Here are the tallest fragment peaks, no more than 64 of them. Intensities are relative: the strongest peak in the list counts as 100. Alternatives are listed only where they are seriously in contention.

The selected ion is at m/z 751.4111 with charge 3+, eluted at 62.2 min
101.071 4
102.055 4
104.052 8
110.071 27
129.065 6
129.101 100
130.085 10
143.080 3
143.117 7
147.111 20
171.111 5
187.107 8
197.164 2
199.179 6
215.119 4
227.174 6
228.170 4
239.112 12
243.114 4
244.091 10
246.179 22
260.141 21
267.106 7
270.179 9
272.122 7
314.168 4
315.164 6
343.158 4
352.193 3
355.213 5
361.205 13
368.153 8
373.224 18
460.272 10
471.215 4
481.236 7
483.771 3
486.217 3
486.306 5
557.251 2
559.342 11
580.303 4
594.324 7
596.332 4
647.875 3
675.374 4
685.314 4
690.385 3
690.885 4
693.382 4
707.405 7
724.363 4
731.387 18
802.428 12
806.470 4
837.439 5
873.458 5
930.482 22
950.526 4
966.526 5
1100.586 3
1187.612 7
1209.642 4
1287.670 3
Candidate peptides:
- MKIILTHEVSGLGAAGDVVDVK	confident, 99%
Modified residues: none; Formula: C99H170N26O31S; Error: -5.8 ppm; Explained intensity: 86%; Bond coverage: 15 of 21; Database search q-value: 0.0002; Species: Streptomyces coelicolor; Measured neutral mass: 2251.211 Da; Order not fixed by the main ion series: M1-K2, L5-E8, G11-L12, G16-D17
Fragment assignments: y1-H2O 129.101, imm. H 110.071, y2 246.179, y10 930.482, b2 260.141, y1 147.111, b3 373.224, y7 731.387, y3 361.205, y8 802.428, int(TH) 239.112, y5 559.342, int(AGD) 244.091, y1-NH3 130.085, y4 460.272, int(VS) 187.107, imm. M 104.052, int(THE) 368.153, int(LTHE) 481.236, int(HE) 267.106, int(GDV) 272.122, y13 1187.612, int(GL-CO) 143.117, int(GA) 129.065, int(II) 227.174, int(SGLG) 315.164, int(II-CO) 199.179, int(GL) 171.111, b4 486.306, b8 966.526, y9 873.458, b3-H2O 355.213, int(DVV) 314.168, b11-H2O²⁺ 596.332, b2-NH3 243.114, int(AGDV) 343.158, y2-H2O 228.170, b13²⁺+i 690.885, int(GA-CO) 101.071, imm. E 102.055, b13²⁺ 690.385, int(LTH) 352.193, y12 1100.586, b8²⁺ 483.771, int(AA) 143.080

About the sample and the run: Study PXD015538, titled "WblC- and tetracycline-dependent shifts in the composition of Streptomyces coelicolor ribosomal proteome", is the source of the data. Sample: Streptomyces coelicolor A3(2). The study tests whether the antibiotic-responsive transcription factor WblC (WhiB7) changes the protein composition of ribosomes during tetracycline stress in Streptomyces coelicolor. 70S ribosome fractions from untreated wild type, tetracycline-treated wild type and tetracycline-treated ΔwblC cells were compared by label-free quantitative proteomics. Sample conditions: strain: A3(2); material: 70S ribosome fraction; genotype: wild type; treatment: untreated. Enzyme used for proteolysis: trypsin. Acquired on Q Exactive with HCD.